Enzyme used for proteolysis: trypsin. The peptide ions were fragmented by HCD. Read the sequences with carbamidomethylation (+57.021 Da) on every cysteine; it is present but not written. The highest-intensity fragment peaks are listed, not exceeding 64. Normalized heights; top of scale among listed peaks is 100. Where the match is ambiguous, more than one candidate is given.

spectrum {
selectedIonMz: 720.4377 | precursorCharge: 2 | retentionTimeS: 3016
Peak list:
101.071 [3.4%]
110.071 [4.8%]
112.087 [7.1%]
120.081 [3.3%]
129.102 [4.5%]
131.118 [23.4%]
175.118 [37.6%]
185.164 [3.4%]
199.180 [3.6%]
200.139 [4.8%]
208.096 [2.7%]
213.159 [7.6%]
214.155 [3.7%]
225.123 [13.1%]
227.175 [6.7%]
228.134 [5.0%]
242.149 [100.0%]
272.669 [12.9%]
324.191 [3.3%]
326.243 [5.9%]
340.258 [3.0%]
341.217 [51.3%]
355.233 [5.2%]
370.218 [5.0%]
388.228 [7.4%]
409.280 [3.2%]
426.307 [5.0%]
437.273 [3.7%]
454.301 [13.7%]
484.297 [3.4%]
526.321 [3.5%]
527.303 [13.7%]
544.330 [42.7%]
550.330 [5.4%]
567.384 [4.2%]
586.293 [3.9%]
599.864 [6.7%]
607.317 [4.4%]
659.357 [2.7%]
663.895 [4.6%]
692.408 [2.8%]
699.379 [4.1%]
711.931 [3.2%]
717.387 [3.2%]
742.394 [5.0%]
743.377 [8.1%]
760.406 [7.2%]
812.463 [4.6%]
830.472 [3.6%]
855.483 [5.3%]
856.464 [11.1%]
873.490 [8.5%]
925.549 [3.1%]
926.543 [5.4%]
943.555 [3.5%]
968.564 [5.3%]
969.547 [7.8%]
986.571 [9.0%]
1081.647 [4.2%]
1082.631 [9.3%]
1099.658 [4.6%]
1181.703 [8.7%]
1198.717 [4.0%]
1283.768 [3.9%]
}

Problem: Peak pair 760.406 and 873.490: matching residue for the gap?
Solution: Gap 113.084: leucine or isoleucine (L/I), residue mass 113.084.

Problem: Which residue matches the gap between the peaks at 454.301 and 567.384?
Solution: The separation is 113.083, consistent with leucine or isoleucine (L/I) at residue mass 113.084.

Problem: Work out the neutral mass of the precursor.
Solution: A neutral mass of 1438.861 Da follows from (m/z − 1.00728) × 2.

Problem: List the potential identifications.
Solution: {"LQVLLLTDGVGRR": "99%"}

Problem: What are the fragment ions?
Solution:
ion	m/z
imm. Q	101.071
imm. R-NH3	112.087
y_1+	175.118
internal VL-CO	185.164
internal LL-CO	199.180
internal QV-CO	200.139
internal VL	213.159
a_2+	214.155
b_2-NH3+	225.123
internal LL	227.175
internal QV	228.134
b_2+	242.149
b_3-NH3+	324.191
internal VLL	326.243
internal LLL	340.258
b_3+	341.217
internal GVGR	370.218
a_4+	426.307
b_4-NH3+	437.273
b_4+	454.301
y_5-NH3+	527.303
y_5+	544.330
y_10++	550.330
b_5+	567.384
y_11++	599.864
y_6+	659.357
y_12++	663.895
y_7-H2O+	742.394
y_7-NH3+	743.377
y_7+	760.406
y_8-H2O+	855.483
y_8-NH3+	856.464
y_8+	873.490
y_9-H2O+	968.564
y_9-NH3+	969.547
y_9+	986.571
y_10-H2O+	1081.647
y_10-NH3+	1082.631
y_10+	1099.658
y_11-NH3+	1181.703
y_11+	1198.717

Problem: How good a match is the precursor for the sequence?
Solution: Using the theoretical m/z of 720.4383, one obtains an error of -0.8 ppm.

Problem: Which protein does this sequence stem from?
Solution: Cubilin (CUBN, O60494), residues 1366 to 1378.